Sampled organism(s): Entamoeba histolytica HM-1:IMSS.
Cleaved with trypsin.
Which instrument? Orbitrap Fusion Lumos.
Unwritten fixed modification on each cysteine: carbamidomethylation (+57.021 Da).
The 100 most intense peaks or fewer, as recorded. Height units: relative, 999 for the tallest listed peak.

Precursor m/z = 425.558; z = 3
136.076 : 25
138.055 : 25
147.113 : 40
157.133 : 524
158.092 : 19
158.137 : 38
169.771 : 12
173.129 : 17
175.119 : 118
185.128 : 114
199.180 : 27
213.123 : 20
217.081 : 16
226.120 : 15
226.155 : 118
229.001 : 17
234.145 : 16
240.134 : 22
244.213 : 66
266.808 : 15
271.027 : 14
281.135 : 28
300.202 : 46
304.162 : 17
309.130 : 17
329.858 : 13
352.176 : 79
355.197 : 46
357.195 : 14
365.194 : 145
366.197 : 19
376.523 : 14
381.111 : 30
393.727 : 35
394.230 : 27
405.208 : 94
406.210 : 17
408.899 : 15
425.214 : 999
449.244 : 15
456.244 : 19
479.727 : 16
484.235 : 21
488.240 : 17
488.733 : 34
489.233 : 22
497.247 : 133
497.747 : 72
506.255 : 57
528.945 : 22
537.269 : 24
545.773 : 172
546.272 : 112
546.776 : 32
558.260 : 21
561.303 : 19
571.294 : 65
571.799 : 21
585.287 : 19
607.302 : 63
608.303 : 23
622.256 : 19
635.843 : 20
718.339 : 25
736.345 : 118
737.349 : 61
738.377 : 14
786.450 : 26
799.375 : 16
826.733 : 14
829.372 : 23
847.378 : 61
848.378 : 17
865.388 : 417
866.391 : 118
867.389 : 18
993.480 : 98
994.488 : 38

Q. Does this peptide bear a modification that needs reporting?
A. No, none.

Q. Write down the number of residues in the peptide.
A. 11 amino acid residues.

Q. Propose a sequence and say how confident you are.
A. ALPKEETTTER
Match confidence: secure, 99%
Not ruled out: none

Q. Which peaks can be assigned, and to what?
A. 157.13 is a2; 158.09 is y1-NH3; 158.14 is a2 isotope; 175.12 is y1; 185.13 is b2; 226.16 is int PK; 304.16 is y2; 355.20 is int PKE; 405.21 is y3; 406.21 is y3 isotope; 488.24 is y4-H2O; 488.73 is y8-NH3(2+); 489.23 is y8-NH3(2+) isotope; 497.25 is y8(2+); 497.75 is y8(2+) isotope; 506.26 is y4; 545.77 is y9(2+); 546.27 is y9(2+) isotope; 546.78 is y9(2+) 2nd isotope; 585.29 is int PKEET; 607.30 is y5; 608.30 is y5 isotope; 718.34 is y6-H2O; 736.35 is y6; 737.35 is y6 isotope; 847.38 is y7-H2O; 848.38 is y7-H2O isotope; 865.39 is y7; 866.39 is y7 isotope; 867.39 is y7 2nd isotope; 993.48 is y8; 994.49 is y8 isotope

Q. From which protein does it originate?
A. Enhancer binding protein-1 (EHI_121780, C4M5C4), residues 75 to 85.

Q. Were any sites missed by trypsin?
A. 1 found, after K4.

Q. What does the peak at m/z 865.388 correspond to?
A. m/z 865.388 is y7: the last 7 residues (EETTTER), charge 1+.

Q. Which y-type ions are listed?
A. y1, y2, y3, y4, y5, y6, y7, y8 and y9.